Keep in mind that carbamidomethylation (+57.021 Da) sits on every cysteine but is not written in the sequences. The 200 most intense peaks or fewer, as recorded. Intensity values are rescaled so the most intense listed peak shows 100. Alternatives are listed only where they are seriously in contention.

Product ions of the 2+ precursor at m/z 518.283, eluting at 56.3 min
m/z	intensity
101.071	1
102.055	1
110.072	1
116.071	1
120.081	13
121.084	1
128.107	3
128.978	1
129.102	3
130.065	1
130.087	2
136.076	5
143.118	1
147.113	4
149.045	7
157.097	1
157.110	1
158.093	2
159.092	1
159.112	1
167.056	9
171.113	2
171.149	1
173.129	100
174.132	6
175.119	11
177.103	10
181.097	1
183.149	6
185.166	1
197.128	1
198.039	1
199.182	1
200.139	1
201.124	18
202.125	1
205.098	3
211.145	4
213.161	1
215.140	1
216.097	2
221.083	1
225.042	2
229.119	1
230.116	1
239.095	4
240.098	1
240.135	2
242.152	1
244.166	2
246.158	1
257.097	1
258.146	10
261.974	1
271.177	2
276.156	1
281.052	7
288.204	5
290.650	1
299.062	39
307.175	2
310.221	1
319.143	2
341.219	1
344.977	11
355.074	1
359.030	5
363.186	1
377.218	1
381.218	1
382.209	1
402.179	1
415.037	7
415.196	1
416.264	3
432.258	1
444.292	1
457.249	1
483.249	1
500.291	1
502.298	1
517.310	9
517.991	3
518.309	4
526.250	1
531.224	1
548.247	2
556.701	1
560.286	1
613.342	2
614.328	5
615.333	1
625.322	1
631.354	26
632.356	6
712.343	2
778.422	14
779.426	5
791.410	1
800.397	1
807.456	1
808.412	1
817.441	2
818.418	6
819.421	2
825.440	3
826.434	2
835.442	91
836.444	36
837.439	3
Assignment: SLGFNTQIR
Confidence in the match: firm
PTMs: none
Elemental formula: C45H74N14O14
Explained intensity: 66%
Organism: Homo sapiens
Precursor neutral mass: 1034.551 Da
Fragment ions: {"173.129": "a2", "835.442": "y7", "836.444": "y7 isotope", "631.354": "y5", "201.124": "b2", "778.422": "y6", "120.081": "imm(F)", "175.119": "y1", "258.146": "b3", "177.103": "internal GF-CO", "632.356": "y5 isotope", "818.418": "y7-NH3", "174.132": "a2 isotope", "614.328": "y5-NH3", "779.426": "y6 isotope", "288.204": "y2", "205.098": "internal GF", "416.264": "y3", "817.441": "y7-H2O", "158.093": "y1-NH3", "271.177": "y2-NH3", "613.342": "y5-H2O", "319.143": "internal GFN", "240.135": "b3-H2O", "307.175": "y5-H2O++", "171.113": "internal LG", "819.421": "y7-NH3 isotope", "216.097": "internal NT", "121.084": "imm(F) isotope", "615.333": "y5-NH3 isotope", "143.118": "internal LG-CO", "230.116": "internal TQ", "242.152": "internal QI", "101.071": "imm(Q)", "202.125": "b2 isotope", "157.110": "y1-H2O"}

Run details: The sample under study is from Homo sapiens. Recorded for this sample: strain: OSU-CLL; material: cells; treatment: alkyne-tagged analog 19; time: 2 h; extract: click-chemistry biotin azide streptavidin pull-down, tryptic digest. Proteolysis was carried out with trypsin. Instrument used: Orbitrap Fusion Lumos. Fragmentation used: HCD.